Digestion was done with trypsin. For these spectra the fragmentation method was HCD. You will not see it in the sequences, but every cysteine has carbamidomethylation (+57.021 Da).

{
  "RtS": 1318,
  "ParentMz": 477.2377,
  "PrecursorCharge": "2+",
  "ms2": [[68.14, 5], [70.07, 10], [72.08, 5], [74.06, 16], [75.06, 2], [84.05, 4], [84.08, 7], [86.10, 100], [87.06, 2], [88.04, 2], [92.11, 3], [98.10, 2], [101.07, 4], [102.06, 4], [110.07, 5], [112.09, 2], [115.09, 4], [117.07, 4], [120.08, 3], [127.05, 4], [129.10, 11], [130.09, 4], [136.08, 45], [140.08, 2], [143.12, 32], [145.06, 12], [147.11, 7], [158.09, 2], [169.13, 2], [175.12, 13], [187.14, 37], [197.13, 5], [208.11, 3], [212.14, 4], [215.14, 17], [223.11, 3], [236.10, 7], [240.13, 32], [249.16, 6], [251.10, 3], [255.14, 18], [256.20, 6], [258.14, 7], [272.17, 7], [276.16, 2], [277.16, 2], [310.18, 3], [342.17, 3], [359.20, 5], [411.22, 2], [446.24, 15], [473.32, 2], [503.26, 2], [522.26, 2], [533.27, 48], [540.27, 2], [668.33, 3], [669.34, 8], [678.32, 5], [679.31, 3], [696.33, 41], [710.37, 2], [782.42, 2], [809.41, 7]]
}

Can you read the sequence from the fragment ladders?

A neutral mass of 952.461 Da follows from the precursor at m/z 477.2377 with charge 2+.

y-ion ladder, read starting at the C-terminus, from H2O plus a proton (19.018):
y1 175.12: +156.10 = R
y2 272.17: +97.05 = P
y3 359.20: +87.03 = S
y4 446.24: +87.04 = S
y5 533.27: +87.03 = S
y6 696.33: +163.06 = Y
y7 809.41: +113.08 = L/I
Spacing between the final y ion and MH+: 144.06 = perhaps G + S (order unknown)

The b ions, taken from the N-terminus, build up from a proton (1.007):
b? 145.06: +144.05 = perhaps G + S (order unknown)
b? 258.14: +113.08 = L/I

The steps fix [gap 144.05]LYSSSPR, where a mass stands for residues that they leave open. L stands for leucine or isoleucine, which have the same mass.

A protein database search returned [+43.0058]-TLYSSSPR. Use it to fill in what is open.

- [+43.0058]-T: calculated 144.053, observed 144.05
Peptide mass: 952.461 Da (calculated).

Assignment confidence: near certain, 99%
Peak annotations: y1 = 175.12, y2 = 272.17, y3 = 359.20, y4 = 446.24, y5 = 533.27, y6 = 696.33, y7 = 809.41, b1 = 145.06, b2 = 258.14, y1-NH3 = 158.09, y2-NH3 = 255.14, y3-NH3 = 342.17, y6-H2O = 678.32, y6-NH3 = 679.31, b2-H2O = 240.13, a1 = 117.07, int. YS-CO = 223.11, int. LY-CO = 249.16, int. YS = 251.10, int. LY = 277.16, Imm-P = 70.07, Imm-T = 74.06, Imm-L/I = 86.10, Imm-R-NH3 = 112.09, Imm-Y = 136.08